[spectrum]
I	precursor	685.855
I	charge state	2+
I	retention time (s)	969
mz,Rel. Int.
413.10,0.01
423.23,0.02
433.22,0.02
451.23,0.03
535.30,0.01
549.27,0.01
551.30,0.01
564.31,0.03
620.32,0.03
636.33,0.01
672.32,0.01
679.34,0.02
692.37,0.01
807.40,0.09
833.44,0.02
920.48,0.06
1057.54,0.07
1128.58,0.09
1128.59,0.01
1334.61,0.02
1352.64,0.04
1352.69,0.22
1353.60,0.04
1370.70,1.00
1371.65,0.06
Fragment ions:
mz,ion
679.34,y5
807.40,y6 +Q
920.48,y7 +I
1057.54,y8 +H
1128.58,y9 +A
451.23,b4
564.31,b5 +I
692.37,b6 +Q
433.22,b4-H2O
1370.70,precursor
Best match: EIAHIQEFIDR (near certain)
Formula: C61H95N17O19; Calculated mass: 1369.6990 Da

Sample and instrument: In terms of species, the sample is from Akkermansia muciniphila ATCC BAA-835. Sample conditions: strain: ATCC BAA-835; treatment: monoculture; medium: BHI base medium; material: cell pellet; time: 24 h. Enzyme: trypsin. Acquisition instrument: timsTOF Pro.